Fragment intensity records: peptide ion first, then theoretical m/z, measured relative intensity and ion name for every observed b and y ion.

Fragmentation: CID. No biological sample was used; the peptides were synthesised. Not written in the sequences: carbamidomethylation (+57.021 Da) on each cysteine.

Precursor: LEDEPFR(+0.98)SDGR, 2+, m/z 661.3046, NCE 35
232.140	13.0 [y2]
243.134	15.0 [b2]
347.167	7.0 [y3]
358.161	16.0 [b3]
418.206	17.0 [y7^2+]
434.199	38.0 [y4]
482.728	2.0 [y8^2+]
487.203	35.0 [b4]
488.225	6.0 [b8^2+]
540.241	10.0 [y9^2+]
574.249	3.0 [b10^2+]
584.256	2.0 [b5]
591.284	8.0 [y5]
604.763	4.0 [y10^2+]
731.325	4.0 [b6]
738.353	5.0 [y6]
835.406	100.0 [y7]
888.410	12.0 [b7]
964.448	12.0 [y8]
975.442	3.0 [b8]
1079.475	35.0 [y9]
1090.469	9.0 [b9]
1147.490	1.0 [b10]

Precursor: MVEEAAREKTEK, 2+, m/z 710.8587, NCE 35
231.116	11.0 [b2]
276.155	4.0 [y2]
360.159	9.0 [b3]
377.203	20.0 [y3]
466.762	3.0 [y8^2+]
489.201	7.0 [b4]
505.298	16.0 [y4]
522.761	9.0 [b9^2+]
531.283	13.0 [y9^2+]
560.238	6.0 [b5]
573.285	16.0 [b10^2+]
595.804	26.0 [y10^2+]
631.276	2.0 [b6]
634.341	7.0 [y5]
637.806	59.0 [b11^2+]
645.338	10.0 [y11^2+]
787.377	14.0 [b7]
790.442	10.0 [y6]
861.479	14.0 [y7]
916.419	29.0 [b8]
932.516	21.0 [y8]
1044.514	100.0 [b9]
1061.559	12.0 [y9]
1145.562	13.0 [b10]
1190.601	20.0 [y10]
1274.604	21.0 [b11]
1289.670	1.0 [y11]

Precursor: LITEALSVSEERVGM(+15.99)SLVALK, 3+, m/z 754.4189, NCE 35
227.175	1.0 [b2]
528.303	2.0 [b5]
609.847	2.0 [y11^2+]
641.387	2.0 [b6]
664.856	2.0 [b12^2+]
674.369	5.0 [y12^2+]
714.391	2.0 [b13^2+]
717.885	9.0 [y13^2+]
728.419	2.0 [b7]
742.901	4.0 [b14^2+]
767.419	4.0 [y14^2+]
810.935	11.0 [y15^2+]
834.475	2.0 [y8]
867.477	17.0 [y16^2+]
902.995	14.0 [y17^2+]
967.517	10.0 [y18^2+]
1018.041	100.0 [y19^2+]
1074.583	1.0 [y20^2+]

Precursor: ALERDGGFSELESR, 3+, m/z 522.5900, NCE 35
175.119	2.0 [y1]
185.128	6.0 [b2]
235.640	1.0 [b4^2+]
252.642	7.0 [y4^2+]
262.151	28.0 [y2]
314.171	2.0 [b3]
317.164	3.0 [y5^2+]
350.175	1.0 [b7^2+]
360.680	35.0 [y6^2+]
391.194	79.0 [y3]
423.709	28.0 [b8^2+]
434.214	11.0 [y7^2+]
462.725	1.0 [y8^2+]
467.225	39.0 [b9^2+]
470.272	4.0 [b4]
491.235	3.0 [y9^2+]
504.278	100.0 [y4]
531.746	32.0 [b10^2+]
548.749	1.0 [y10^2+]
585.299	4.0 [b5]
588.288	40.0 [b11^2+]
626.799	5.0 [y11^2+]
633.320	37.0 [y5]
642.321	3.0 [b6]
652.810	15.0 [b12^2+]
691.321	56.0 [y12^2+]
696.326	6.0 [b13^2+]
699.342	11.0 [b7]
720.352	39.0 [y6]
747.863	4.0 [y13^2+]
846.410	35.0 [b8]
867.421	1.0 [y7]
933.442	8.0 [b9]
1062.485	11.0 [b10]

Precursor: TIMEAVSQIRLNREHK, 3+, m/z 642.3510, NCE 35
215.139	4.0 [b2]
475.222	1.0 [b4]
533.317	2.0 [y8^2+]
546.259	1.0 [b5]
565.305	5.0 [b10^2+]
597.347	3.0 [y9^2+]
690.397	7.0 [y11^2+]
725.916	11.0 [y12^2+]
790.437	21.0 [y13^2+]
821.441	5.0 [b14^2+]
855.957	100.0 [y14^2+]
889.970	6.0 [b15^2+]

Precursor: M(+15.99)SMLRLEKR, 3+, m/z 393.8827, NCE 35
152.111	1.0 [y2^2+]
175.119	15.0 [y1]
235.075	13.0 [b2]
273.174	2.0 [y4^2+]
303.214	19.0 [y2]
318.154	3.0 [b5^2+]
351.224	79.0 [y5^2+]
366.115	100.0 [b3]
407.767	46.0 [y6^2+]
432.257	5.0 [y3]
439.217	6.0 [b7^2+]
473.287	77.0 [y7^2+]
479.199	14.0 [b4]
503.265	7.0 [b8^2+]
516.803	99.0 [y8^2+]
545.341	4.0 [y4]
877.427	3.0 [b7]

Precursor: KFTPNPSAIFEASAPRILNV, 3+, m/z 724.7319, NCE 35
232.129	5.0 [y2]
237.639	1.0 [b4^2+]
276.171	2.0 [b2]
294.661	3.0 [b5^2+]
345.213	5.0 [y3]
356.229	6.0 [y6^2+]
377.218	3.0 [b3]
391.748	6.0 [y7^2+]
435.264	4.0 [y8^2+]
458.297	5.0 [y4]
474.271	2.0 [b4]
478.764	5.0 [b9^2+]
535.304	5.0 [y10^2+]
552.298	14.0 [b10^2+]
588.314	14.0 [b5]
608.838	9.0 [y11^2+]
614.398	7.0 [y5]
616.819	22.0 [b11^2+]
652.338	82.0 [b12^2+]
665.380	17.0 [y12^2+]
685.367	37.0 [b6]
695.854	53.0 [b13^2+]
700.898	39.0 [y13^2+]
711.451	100.0 [y6]
731.372	3.0 [b14^2+]
744.414	2.0 [y14^2+]
772.399	5.0 [b7]
779.899	2.0 [b15^2+]
782.488	53.0 [y7]
792.941	3.0 [y15^2+]
843.436	8.0 [b8]
849.962	7.0 [y16^2+]
857.949	12.0 [b16^2+]
869.520	55.0 [y8]
898.489	6.0 [y17^2+]
914.491	30.0 [b17^2+]
940.557	12.0 [y9]
949.013	3.0 [y18^2+]
956.520	12.0 [b9]
971.033	100.0 [b18^2+]
1022.547	2.0 [y19^2+]
1028.055	19.0 [b19^2+]
1069.600	6.0 [y10]
1103.588	5.0 [b10]
1216.668	3.0 [y11]
1232.631	4.0 [b11]
1303.668	3.0 [b12]
1390.700	2.0 [b13]
1461.737	2.0 [b14]

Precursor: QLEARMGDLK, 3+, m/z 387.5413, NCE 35
147.113	1.0 [y1]
242.150	5.0 [b2]
260.197	45.0 [y2]
360.197	6.0 [y6^2+]
395.716	15.0 [y7^2+]
432.245	3.0 [y4]
442.230	100.0 [b4]
451.213	20.0 [b8^2+]
460.237	12.0 [y8^2+]
507.755	2.0 [b9^2+]
563.286	1.0 [y5]

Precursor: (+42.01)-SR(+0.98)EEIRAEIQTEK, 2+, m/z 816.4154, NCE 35
276.155	13.0 [y2]
287.135	4.0 [b2]
377.203	60.0 [y3]
407.706	3.0 [b6^2+]
416.178	9.0 [b3]
443.225	3.0 [b7^2+]
487.767	25.0 [y8^2+]
505.262	31.0 [y4]
507.746	3.0 [b8^2+]
544.309	26.0 [y9^2+]
545.220	15.0 [b4]
564.288	5.0 [b9^2+]
608.830	30.0 [y10^2+]
618.346	73.0 [y5]
628.318	5.0 [b10^2+]
658.304	10.0 [b5]
673.352	57.0 [y11^2+]
678.841	12.0 [b11^2+]
743.363	20.0 [b12^2+]
747.388	19.0 [y6]
751.894	21.0 [y12^2+]
818.425	2.0 [y7]
885.442	19.0 [b7]
974.527	24.0 [y8]
1014.485	100.0 [b8]
1087.611	38.0 [y9]
1127.569	96.0 [b9]
1216.653	20.0 [y10]
1255.628	64.0 [b10]
1345.696	15.0 [y11]
1356.675	31.0 [b11]
1485.718	61.0 [b12]
1502.781	1.0 [y12]

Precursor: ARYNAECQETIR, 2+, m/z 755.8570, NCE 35
228.146	12.0 [b2]
288.203	6.0 [y2]
353.169	3.0 [b6^2+]
389.251	41.0 [y3]
391.209	4.0 [b3]
433.185	3.0 [b7^2+]
468.216	3.0 [y7^2+]
497.214	5.0 [b8^2+]
503.735	24.0 [y8^2+]
505.252	16.0 [b4]
518.293	10.0 [y4]
560.756	3.0 [y9^2+]
561.735	4.0 [b9^2+]
576.289	18.0 [b5]
612.259	12.0 [b10^2+]
642.288	8.0 [y10^2+]
646.352	32.0 [y5]
668.801	2.0 [b11^2+]
705.331	94.0 [b6]
720.338	51.0 [y11^2+]
806.383	100.0 [y6]
865.362	13.0 [b7]
935.425	56.0 [y7]
993.421	24.0 [b8]
1006.462	58.0 [y8]
1120.505	45.0 [y9]
1122.463	78.0 [b9]
1223.511	32.0 [b10]
1283.568	78.0 [y10]
1336.595	46.0 [b11]